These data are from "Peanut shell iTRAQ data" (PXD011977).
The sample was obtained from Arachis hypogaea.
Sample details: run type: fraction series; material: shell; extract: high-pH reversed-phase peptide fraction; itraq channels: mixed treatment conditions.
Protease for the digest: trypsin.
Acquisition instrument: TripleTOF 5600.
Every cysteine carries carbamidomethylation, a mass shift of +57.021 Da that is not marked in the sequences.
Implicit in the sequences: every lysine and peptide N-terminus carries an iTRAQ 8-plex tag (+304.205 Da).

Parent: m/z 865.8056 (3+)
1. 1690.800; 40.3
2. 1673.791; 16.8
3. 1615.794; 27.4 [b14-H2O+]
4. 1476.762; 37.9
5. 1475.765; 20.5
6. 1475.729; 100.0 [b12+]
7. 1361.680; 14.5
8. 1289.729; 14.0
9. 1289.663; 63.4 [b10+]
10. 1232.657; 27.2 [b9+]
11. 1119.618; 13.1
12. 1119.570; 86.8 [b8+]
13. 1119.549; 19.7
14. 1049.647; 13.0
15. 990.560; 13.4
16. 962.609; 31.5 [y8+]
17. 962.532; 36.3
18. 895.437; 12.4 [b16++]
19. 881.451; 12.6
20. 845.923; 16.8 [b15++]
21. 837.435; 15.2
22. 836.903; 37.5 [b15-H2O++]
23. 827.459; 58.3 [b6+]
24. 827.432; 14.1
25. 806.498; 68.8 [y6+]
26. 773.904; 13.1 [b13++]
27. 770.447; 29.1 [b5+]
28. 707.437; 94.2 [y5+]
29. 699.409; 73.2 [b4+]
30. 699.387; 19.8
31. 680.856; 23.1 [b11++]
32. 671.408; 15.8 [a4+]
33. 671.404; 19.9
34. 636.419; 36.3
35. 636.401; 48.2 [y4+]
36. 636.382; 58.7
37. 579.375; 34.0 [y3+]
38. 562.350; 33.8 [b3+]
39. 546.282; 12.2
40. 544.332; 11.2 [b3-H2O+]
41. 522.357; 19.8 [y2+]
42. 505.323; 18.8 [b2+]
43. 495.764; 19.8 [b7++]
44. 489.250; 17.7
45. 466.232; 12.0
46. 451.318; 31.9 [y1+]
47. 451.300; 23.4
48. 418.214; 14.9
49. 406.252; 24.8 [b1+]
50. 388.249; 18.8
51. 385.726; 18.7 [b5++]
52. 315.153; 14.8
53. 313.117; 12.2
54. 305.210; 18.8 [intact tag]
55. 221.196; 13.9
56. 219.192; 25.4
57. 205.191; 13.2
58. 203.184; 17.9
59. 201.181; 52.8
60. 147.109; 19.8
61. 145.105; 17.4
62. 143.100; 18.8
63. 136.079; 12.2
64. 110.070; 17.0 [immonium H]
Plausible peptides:
1. TVGHAGYELGADASGVVAGGAK (confident)
PTMs: only the fixed ones
Molecular formula: C99[13C]14H183N31[15N]2O36
Precursor mass error: +1.4 ppm
Matched intensity: 59%
Source protein: Uncharacterized protein (DS421_19g665770, A0A6B9VBK0)